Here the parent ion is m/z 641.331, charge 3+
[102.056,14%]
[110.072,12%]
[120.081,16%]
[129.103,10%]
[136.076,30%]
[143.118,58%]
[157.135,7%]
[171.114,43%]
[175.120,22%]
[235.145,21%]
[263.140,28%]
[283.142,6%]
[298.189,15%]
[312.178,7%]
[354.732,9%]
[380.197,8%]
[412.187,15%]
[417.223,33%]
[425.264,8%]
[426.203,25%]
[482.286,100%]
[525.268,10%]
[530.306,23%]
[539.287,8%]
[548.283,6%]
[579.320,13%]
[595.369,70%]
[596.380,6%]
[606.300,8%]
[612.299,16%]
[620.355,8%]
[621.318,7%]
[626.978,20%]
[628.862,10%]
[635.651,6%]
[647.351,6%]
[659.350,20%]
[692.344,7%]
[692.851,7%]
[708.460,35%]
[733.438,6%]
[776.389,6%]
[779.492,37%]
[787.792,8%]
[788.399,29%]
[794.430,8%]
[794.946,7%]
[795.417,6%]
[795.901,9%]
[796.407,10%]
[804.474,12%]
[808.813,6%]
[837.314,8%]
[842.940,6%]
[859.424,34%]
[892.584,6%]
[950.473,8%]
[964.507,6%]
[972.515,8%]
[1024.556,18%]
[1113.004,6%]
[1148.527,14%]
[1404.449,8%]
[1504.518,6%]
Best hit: VYYIPANELAEELGNAR (firm, 99%)
PTMs: none; Share of listed intensity explained: 34%; Protein: 2-oxoglutarate ferredoxin oxidoreductase subunit gamma (SAMN02745219_02232, A0A1M6I7J1); Position in protein: 109-125; Neutral mass: 1920.971 Da; Order taken from the database: V1-Y2, P5-E8, G14-A16
Ion assignments: 175.12 y1, 417.22 y4, 530.31 y5, 659.35 y6, 788.40 y7, 859.42 y8, 972.52 y9, 692.34 y13(2+), 263.14 b2, 426.20 b3, 539.29 b4, 950.47 b8, 235.15 a2, 635.65 prec-NH3(3+), 283.14 internal-PAN, 412.19 internal-PANE, 525.27 internal-PANEL, 102.06 E immonium, 136.08 Y immonium, 692.85 y13(2+)+i

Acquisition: The origin of the sample is Desulfofundulus sp. TPOSR. Recorded for this sample: strain: TPOSR (DSM 110707); genome: GCF_011393055.1; material: cells; treatment: lactate (20 mM) as electron donor; time: mid-exponential phase. Peptides were generated by digestion with trypsin. Instrument = Orbitrap Exploris 480; fragmentation = HCD.